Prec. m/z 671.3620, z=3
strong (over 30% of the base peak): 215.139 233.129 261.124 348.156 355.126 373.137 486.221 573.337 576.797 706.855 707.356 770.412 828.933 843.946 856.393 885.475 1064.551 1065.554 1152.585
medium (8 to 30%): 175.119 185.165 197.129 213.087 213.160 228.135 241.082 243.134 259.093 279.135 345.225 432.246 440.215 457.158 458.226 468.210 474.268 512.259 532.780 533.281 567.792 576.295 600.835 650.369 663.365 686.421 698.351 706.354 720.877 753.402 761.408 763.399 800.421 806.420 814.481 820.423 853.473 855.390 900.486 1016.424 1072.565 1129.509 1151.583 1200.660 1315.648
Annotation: {"175.12": "y(1)", "345.23": "y(3)", "474.27": "y(4)", "573.34": "y(5)", "686.42": "y(6)", "814.48": "y(7)", "1072.57": "y(9)", "1200.66": "y(10)", "600.84": "y(10) 2+", "650.37": "y(11) 2+", "800.42": "y(14) 2+", "828.93": "y(15) 2+", "885.48": "y(16) 2+", "243.13": "b(2)", "763.40": "y(13)-NH3 2+", "820.42": "y(15)-NH3 2+", "215.14": "a(2)", "228.14": "internal LGG"}
Candidates:
  ELLGGQDVKEEQLVEAVR | 99%
PTMs: none; Molecular formula: C86H146N24O31; Share of listed intensity explained: 27%; Bond coverage: 12 of 17; Taxon: Cricetulus griseus

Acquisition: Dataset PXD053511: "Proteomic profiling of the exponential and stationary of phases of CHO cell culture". The sample was obtained from Cricetulus griseus. Sample conditions: strain: CHO-K1GS (non-antibody producing); material: cell pellet; medium: CD FortiCHO with 4 mM L-glutamine; treatment: cycloheximide before harvest; dose: 100 µg/ml for 5 min; time: 96 h (exponential phase). Proteolysis was carried out with trypsin. The instrument in this experiment was Orbitrap Eclipse; ions were fragmented by HCD.